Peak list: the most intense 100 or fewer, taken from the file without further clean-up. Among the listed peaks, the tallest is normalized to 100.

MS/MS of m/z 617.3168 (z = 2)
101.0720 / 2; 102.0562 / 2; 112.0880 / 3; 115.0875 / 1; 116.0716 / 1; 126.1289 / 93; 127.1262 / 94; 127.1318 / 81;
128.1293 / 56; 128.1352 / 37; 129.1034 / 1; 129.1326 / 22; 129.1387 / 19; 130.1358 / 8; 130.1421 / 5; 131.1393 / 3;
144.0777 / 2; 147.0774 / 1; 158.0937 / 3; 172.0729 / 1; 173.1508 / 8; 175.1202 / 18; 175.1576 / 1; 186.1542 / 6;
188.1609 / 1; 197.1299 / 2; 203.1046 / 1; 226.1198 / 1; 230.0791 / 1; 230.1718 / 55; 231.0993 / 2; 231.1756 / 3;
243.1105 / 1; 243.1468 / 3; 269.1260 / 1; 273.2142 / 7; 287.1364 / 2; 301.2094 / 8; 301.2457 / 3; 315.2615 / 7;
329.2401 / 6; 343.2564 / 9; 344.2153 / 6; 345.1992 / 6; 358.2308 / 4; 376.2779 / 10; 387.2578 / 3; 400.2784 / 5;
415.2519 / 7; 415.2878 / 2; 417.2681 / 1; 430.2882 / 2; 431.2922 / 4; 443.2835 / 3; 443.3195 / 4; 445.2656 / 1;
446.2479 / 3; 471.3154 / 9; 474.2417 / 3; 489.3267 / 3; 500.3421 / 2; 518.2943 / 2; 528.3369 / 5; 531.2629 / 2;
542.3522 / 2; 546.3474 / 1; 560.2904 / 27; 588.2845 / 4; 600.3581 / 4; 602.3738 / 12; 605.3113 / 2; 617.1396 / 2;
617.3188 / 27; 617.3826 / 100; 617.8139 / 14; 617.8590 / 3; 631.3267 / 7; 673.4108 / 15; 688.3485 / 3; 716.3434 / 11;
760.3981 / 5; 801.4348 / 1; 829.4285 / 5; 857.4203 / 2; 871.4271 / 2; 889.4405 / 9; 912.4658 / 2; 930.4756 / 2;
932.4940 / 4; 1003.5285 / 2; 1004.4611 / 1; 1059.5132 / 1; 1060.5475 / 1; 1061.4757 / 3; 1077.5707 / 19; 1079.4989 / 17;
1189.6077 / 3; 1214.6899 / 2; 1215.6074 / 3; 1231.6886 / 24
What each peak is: 175.1202 (y1 +R), 518.2943 (y4 +LTE), 760.3981 (y7 +GGQ), 889.4405 (y8 +E), 345.1992 (b1 +[+229.1629]-D), 474.2417 (b2 +E), 531.2629 (b3 +G), 588.2845 (b4 +G), 716.3434 (b5 +Q), 829.4285 (b6 +L), 930.4756 (b7 +T), 1059.5132 (b8 +E), 158.0937 (y1-NH3), 287.1364 (y2-NH3), 871.4271 (y8-H2O), 912.4658 (b7-H2O), 446.2479 (a2), 560.2904 (a4), 688.3485 (a5), 801.4348 (a6), 617.3188 (parent^2), 101.0720 (imm Q), 102.0562 (imm E), 112.0880 (imm R-NH3), 230.1718 (whole tag), 126.1289 (tag reporter), 127.1262 (tag reporter), 127.1318 (tag reporter), 128.1293 (tag reporter), 128.1352 (tag reporter), 129.1326 (tag reporter), 129.1387 (tag reporter), 130.1358 (tag reporter), 130.1421 (tag reporter), 131.1393 (tag reporter), 231.1756 (whole tag iso1)
First choice: [+229.1629]-DEGGQLTER (confident, 99%)
Theoretical neutral mass: 1232.6200 Da; Precursor error: -0.8 ppm; Explained intensity: 61%; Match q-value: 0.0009; From protein: ATP-dependent Clp protease ATP-binding subunit (clpC2, Q0K1F3); Organism: Cupriavidus necator

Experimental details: organism=Cupriavidus necator H16. Proteins were proteolysed with trypsin. Analysis was carried out on Q Exactive. The peak lists were processed by MaxQuant, which moves fragments of known charge to their 1+ m/z.